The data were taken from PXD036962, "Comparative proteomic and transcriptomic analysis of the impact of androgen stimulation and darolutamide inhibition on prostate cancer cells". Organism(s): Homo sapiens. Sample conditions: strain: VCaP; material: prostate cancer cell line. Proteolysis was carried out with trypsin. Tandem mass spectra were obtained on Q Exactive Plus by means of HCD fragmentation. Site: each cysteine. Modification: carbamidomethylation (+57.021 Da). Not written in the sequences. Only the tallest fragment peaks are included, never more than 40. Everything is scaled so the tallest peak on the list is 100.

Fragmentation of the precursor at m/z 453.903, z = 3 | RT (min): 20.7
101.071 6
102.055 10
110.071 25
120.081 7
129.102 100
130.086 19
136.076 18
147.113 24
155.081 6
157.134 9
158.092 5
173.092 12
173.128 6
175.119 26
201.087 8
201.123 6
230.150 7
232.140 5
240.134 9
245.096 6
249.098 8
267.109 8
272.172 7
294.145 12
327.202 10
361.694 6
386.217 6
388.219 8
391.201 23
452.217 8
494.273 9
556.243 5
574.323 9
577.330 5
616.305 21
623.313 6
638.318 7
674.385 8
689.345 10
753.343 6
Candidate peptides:
1. VKEHIN[+0.9840]SVSAM[+15.9949]K [very high]
Mods: deamidation on N6 and oxidation on M11 | Formula: C57H98N16O20S | Bonds covered: 6 of 11 | Taxon: Homo sapiens | Observed mass: 1358.687 Da
Peak labels: immonium E = 102.06; immonium H = 110.07; y(1)-H2O = 129.10; y(1)-NH3 = 130.09; y(1) = 147.11; y(2)-CH4SO = 230.15; y(2) = 294.15; b(6)++ = 361.69; y(4)-CH4SO = 388.22; y(4) = 452.22; b(4) = 494.27; y(6)-CH4SO = 574.32; y(6) = 638.32; y(7)-CH4SO = 689.35; y(7) = 753.34